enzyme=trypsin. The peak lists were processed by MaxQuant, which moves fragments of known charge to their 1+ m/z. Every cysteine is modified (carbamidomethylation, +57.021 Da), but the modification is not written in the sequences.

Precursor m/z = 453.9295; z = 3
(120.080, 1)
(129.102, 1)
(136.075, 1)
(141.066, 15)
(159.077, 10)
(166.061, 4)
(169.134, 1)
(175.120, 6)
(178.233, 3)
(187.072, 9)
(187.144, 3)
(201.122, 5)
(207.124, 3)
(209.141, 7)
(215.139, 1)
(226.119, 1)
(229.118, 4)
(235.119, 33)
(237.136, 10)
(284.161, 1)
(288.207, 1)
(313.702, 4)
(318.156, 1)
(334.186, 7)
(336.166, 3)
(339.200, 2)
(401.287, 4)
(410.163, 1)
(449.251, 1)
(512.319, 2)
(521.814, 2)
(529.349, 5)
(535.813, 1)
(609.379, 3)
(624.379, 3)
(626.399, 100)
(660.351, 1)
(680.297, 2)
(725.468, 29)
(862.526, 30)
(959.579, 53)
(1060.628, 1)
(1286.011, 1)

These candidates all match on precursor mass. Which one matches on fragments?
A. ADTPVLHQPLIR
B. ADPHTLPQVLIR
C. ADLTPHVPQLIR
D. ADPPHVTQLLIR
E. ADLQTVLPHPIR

Answer: C, ADLTPHVPQLIR. Matching the b and y ions to the spectrum gives 6 for A, 6 for B, 11 for C, 4 for D and 4 for E.

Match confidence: 99%
Fragment ions: a2+ (159.077) | y1+ (175.120) | b2+ (187.072) | int. LT-CO (187.144) | int. DL-CO (201.122) | int. PH-CO (207.124) | int. HV-CO (209.141) | int. LT (215.139) | int. PQ (226.119) | int. DL (229.118) | int. PH (235.119) | int. HV (237.136) | y2+ (288.207) | y5++ (313.702) | int. TPH-H2O (318.156) | int. PHV (334.186) | int. TPH (336.166) | int. PQL (339.200) | y3+ (401.287) | int. LTPH (449.251) | y4-NH3+ (512.319) | y9-H2O++ (521.814) | y4+ (529.349) | y5-NH3+ (609.379) | y5+ (626.399) | y6+ (725.468) | y7+ (862.526) | y8+ (959.579) | y9+ (1060.628)